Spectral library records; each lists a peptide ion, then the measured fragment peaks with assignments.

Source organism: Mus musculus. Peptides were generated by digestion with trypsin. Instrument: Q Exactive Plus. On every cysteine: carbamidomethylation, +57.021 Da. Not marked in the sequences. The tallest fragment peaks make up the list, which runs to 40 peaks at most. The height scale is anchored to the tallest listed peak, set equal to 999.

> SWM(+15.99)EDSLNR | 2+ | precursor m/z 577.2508
84.045   173 (imm. E-H2O)
84.081   999
86.097   913 (imm. L/I)
101.071   91
102.055   113 (imm. E)
110.071   179
115.050   145
120.081   209
129.065   95
129.102   812
130.065   92
130.086   345
132.081   161
136.075   323
141.065   84
143.117   125
147.112   572
157.133   164
159.076   98
159.091   109 (imm. W)
171.112   89
175.119   204 (y1)
185.128   130
187.071   87
187.086   183
189.086   141
246.123   510 (a2)
260.196   106
274.119   211 (b2)
327.693   162
489.278   221 (y4)
568.312   133
604.305   197 (y5)
727.398   208
733.347   342 (y6)
816.380   424 (y7-CH4SO)
822.400   101
880.380   268 (y7)
893.442   165
1024.525   97
Conf.: 99%

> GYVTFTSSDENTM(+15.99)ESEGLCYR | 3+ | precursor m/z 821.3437
175.118   254 (y1)
183.148   78
193.096   313 (a2)
199.071   128
201.123   142
213.086   201
221.091   427 (b2)
221.127   152
255.145   140
258.144   190
270.108   168
272.170   373
320.158   84 (b3)
338.180   135 (y2)
343.207   385
389.240   140
472.249   213
498.212   318 (y3)
559.282   724
583.274   81
601.288   149
668.317   552 (y5)
680.276   82
688.325   964
730.325   244
734.901   541
797.361   243 (y6)
801.407   999
884.385   418 (y7)
894.482   140
914.496   322
1001.530   380
1013.440   379 (y8)
1060.444   458
1102.580   189
1160.474   77 (y9)
1252.613   83
1258.669   249
1261.522   77 (y10)
1402.692   80
Conf.: 99%

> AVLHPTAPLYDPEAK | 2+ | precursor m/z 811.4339
129.102   690 (y1-H2O)
130.085   79 (y1-NH3)
136.075   185 (imm. Y)
147.112   196 (y1)
171.112   72 (b2)
175.119   207
186.087   272
201.123   92 (y2-NH3)
218.150   380 (y2)
223.155   214 (int. LH-CO)
227.102   87 (int. PE)
235.118   91 (int. HP)
251.149   97 (int. LH)
258.144   72
282.181   75 (int. APL)
299.172   110
393.259   486 (a4)
421.253   389 (b4)
438.235   74
444.245   999 (y4)
452.216   95
489.231   184 (int. PLYD)
494.224   108
512.234   115
559.274   205 (y5)
654.307   71
705.320   88
758.368   253
774.408   93
866.391   80
867.387   283
895.414   68
903.428   265
932.468   269 (y8)
1003.510   109 (y9)
1047.494   114
1178.617   301 (b11)
1179.642   74
1201.611   919 (y11)
1210.566   217
Conf.: 99%

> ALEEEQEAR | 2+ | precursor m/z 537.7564
84.045   138 (imm. E-H2O)
84.081   355
86.097   978 (imm. L/I)
102.055   200 (imm. E)
110.072   85
129.102   380
130.086   216
147.112   361
157.133   999 (a2)
175.087   240
175.119   280 (y1)
185.128   477 (b2)
241.081   110
243.132   83 (int. LE)
246.155   198 (y2)
258.145   157
260.196   166
276.155   111
279.098   108
299.060   187
331.175   111
349.186   295
375.196   118 (y3)
416.035   87
474.233   453
503.258   181 (y4)
528.295   94
528.794   216
583.340   87
632.298   235 (y5)
685.362   218
743.333   69 (y6-H2O)
761.340   426 (y6)
770.448   122
798.444   120
872.378   115 (y7-H2O)
890.384   627 (y7)
899.499   102
927.478   119
929.491   70
Conf.: 99%